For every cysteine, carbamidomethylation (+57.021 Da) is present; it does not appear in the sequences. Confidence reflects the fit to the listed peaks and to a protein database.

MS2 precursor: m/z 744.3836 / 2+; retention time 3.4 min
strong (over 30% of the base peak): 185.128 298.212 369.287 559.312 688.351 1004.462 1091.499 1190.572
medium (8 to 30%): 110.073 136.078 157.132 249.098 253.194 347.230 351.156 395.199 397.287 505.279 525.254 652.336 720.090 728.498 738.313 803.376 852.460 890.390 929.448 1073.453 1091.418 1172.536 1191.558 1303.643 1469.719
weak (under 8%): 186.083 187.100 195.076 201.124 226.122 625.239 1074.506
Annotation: 1091.499 y10, 1004.462 y9, 559.312 y5, 298.212 b3, 1190.572 y11, 369.287 a4, 185.128 b2, 688.351 y6, 397.287 b4, 803.376 y7, 1073.453 y10-H2O, 1172.536 y11-H2O, 1303.643 y12, 157.132 a2, 347.230 y3, 929.448 b9, 201.124 internal TV
Top candidate: LALVSNSDEPDTVK
ID confidence: very strong, 99%
Molecular formula: C63H106N16O25
Calculated monoisotopic mass: 1486.7515 Da
Bonds covered: 8 of 13
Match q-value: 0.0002

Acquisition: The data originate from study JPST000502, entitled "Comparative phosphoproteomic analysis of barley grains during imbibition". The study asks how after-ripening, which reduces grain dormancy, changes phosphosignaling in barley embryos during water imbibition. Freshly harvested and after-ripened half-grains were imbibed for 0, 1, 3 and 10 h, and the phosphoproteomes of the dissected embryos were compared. Recorded for this sample: organism: Hordeum vulgare; strain: Golden Promise; material: embryo; extract: phosphopeptide enrichment (HAMMOC, titania). Digestion enzyme: trypsin. Mass spectrometer used: TripleTOF 5600.